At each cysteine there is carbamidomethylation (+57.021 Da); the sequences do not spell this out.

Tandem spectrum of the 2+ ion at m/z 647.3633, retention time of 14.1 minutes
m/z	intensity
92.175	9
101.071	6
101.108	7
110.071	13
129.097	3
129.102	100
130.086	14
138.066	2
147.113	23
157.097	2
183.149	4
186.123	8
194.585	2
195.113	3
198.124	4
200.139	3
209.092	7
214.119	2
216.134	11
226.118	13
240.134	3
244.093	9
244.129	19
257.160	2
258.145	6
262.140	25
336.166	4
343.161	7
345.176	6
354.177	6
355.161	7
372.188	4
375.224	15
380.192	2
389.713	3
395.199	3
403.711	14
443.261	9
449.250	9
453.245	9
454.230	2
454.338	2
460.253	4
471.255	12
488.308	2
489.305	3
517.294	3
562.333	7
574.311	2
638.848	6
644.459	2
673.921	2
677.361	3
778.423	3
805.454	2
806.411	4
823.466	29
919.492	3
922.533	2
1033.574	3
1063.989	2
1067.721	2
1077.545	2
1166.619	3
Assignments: {"147.113": "y1+", "262.140": "y2+", "375.224": "y3+", "488.308": "y4+", "823.466": "y7+", "922.533": "y8+", "244.129": "b2+", "372.188": "b3+", "471.255": "b4+", "806.411": "b7+", "403.711": "b7++", "919.492": "b8+", "460.253": "b8++", "574.311": "b10++", "129.102": "y1-H2O+", "130.086": "y1-NH3+", "805.454": "y7-H2O+", "1033.574": "y9-NH3+", "226.118": "b2-H2O+", "354.177": "b3-H2O+", "355.161": "b3-NH3+", "453.245": "b4-H2O+", "454.230": "b4-NH3+", "395.199": "b7-NH3++", "101.108": "a1+", "216.134": "a2+", "443.261": "a4+", "778.423": "a7+", "638.848": "p-NH3++", "244.093": "internal DQ", "336.166": "internal PTH", "343.161": "internal DQV", "449.250": "internal PTHI", "562.333": "internal PTHII", "677.361": "internal PTHIID", "101.071": "imm Q", "110.071": "imm H"}
Top hit: KDQVPTHIIDK (prob. 0.99)
Modifications: none | Monoisotopic mass: 1292.7089 Da | Intensity explained: 82% | Bonds covered: 7 of 10 | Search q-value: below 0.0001 | Protein's organism: Aliivibrio salmonicida

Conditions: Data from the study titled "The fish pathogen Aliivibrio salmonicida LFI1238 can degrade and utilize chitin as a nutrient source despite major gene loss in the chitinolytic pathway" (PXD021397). organism=Aliivibrio salmonicida LFI1238. Experimental condition: strain: LFI1238; medium: minimal medium with 1% beta-chitin as sole carbon source; time: mid-exponential phase. Proteolytic enzyme: trypsin. Instrument and fragmentation method: Q Exactive, HCD.